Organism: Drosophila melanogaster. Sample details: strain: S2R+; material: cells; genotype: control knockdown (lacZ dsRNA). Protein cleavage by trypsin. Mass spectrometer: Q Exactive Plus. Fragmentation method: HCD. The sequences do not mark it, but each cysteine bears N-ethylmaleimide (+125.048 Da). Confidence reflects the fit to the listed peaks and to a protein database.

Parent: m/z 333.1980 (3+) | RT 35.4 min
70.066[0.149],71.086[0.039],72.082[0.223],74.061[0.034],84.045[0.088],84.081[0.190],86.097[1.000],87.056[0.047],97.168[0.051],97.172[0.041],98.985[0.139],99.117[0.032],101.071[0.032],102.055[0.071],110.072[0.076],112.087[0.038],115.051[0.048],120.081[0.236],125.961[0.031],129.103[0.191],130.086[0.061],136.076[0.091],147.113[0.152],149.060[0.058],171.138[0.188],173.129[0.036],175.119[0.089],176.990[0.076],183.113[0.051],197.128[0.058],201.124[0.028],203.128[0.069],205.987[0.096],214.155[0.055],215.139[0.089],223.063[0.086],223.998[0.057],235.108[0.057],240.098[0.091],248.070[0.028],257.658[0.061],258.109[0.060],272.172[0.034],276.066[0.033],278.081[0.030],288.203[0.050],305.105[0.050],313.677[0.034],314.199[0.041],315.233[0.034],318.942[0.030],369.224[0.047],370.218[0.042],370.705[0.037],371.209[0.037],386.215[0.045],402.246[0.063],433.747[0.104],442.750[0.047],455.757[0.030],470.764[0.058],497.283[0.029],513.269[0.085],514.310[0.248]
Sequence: LEQLPNRK
Confidence: 0.95
Modified residues: none
Elemental formula: C43H76N14O13
Theoretical neutral mass: 996.5716 Da
Bonds covered: 4 of 7
Measured neutral mass: 996.572 Da
Order not fixed by the main ion series: E2-Q3, P5-R7
Fragment annotation: 70.066 (immonium P), 74.061 (y(1)(2+)), 84.045 (immonium E-H2O), 84.081 (immonium K-NH3), 86.097 (immonium L/I), 87.056 (immonium N), 101.071 (immonium Q), 102.055 (immonium E), 112.087 (immonium R-NH3), 129.103 (y(1)-H2O), 130.086 (y(1)-NH3), 147.113 (y(1)), 215.139 (a(2)), 257.658 (y(4)(2+)), 314.199 (y(5)(2+)), 433.747 (y(7)-H2O(2+)), 442.750 (y(7)(2+)), 497.283 (y(4)-NH3), 514.310 (y(4))